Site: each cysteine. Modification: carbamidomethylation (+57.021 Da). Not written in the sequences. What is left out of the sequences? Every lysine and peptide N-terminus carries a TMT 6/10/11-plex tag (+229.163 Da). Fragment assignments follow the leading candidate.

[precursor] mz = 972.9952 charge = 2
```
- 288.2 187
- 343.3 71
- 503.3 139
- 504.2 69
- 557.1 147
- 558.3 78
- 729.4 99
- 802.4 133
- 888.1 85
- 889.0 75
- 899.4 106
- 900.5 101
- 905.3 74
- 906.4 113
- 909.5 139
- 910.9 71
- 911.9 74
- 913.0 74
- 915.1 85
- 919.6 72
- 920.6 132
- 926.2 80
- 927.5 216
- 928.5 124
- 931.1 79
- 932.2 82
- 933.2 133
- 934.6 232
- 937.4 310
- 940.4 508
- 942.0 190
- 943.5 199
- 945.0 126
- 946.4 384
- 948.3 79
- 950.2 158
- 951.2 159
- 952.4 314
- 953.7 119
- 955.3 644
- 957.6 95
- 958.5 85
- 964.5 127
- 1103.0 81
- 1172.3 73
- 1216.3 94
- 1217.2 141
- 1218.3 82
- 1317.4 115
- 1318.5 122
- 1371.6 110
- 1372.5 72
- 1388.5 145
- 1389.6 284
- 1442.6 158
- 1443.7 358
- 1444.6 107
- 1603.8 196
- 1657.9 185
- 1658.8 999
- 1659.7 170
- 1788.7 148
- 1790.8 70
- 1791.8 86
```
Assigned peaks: {"288.2": "y2 +LR", "557.1": "y5 +PGD", "729.4": "y7 +TA", "943.5": "y9 +TI", "1442.6": "y13", "343.3": "b1 +L", "503.3": "b2 +C", "1216.3": "b8", "1317.4": "b9 +T", "1388.5": "b10 +A", "1657.9": "b13 +PGD", "1371.6": "b10-NH3", "1372.5": "b10-NH3 M+1"}
Candidates, best first:
  LCPQCNTITAPGDLR: very high
Elemental formula: C78[13C]4H138N23[15N]O26S2
Explained intensity: 17%
Bond coverage: 7 of 14
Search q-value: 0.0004
Protein's organism: Homo sapiens
Precursor neutral mass: 1943.976 Da

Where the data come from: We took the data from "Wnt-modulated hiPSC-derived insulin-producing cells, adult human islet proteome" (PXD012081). Sample organism: Homo sapiens. Sample conditions: run type: fraction series; material: hiPSC-derived pancreatic endocrine cells and adult pancreatic islets (mixed in TMT pool); extract: basic pH reversed-phase peptide fraction. The peptides result from digestion with trypsin. Acquisition details: instrument Orbitrap Fusion, fragmentation CID. Fragment m/z values are accurate only to about 0.5.